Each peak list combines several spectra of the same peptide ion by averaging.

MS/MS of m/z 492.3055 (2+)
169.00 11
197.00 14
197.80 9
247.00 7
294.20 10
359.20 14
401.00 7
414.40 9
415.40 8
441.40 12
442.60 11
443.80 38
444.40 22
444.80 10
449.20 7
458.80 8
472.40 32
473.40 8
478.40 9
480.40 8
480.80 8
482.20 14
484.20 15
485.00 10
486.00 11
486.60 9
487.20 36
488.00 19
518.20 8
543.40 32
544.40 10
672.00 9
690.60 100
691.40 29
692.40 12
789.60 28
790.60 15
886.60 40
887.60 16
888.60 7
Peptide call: PPVFAIIAR (prob. 99%)
PTMs: none | Formula: C48H78N12O10 | Share of listed intensity explained: 56% | Backbone bonds with an ion: 6 of 8 | Residues whose order the peaks leave open: I7-R9
Fragment annotation: y6 = 690.60; y8 = 886.60; y8(2+) = 443.80; y5 = 543.40; y4 = 472.40; y6 M+1 = 691.40; y7 = 789.60; y8 M+1 = 887.60; y7 M+1 = 790.60; y3 = 359.20; b4 = 441.40; y5 M+1 = 544.40; b3 = 294.20; y4 M+1 = 473.40

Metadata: The sample was taken from Danio rerio. Fragmentation was done with CID. Fragments were measured at unit resolution, so match them within 0.5 m/z.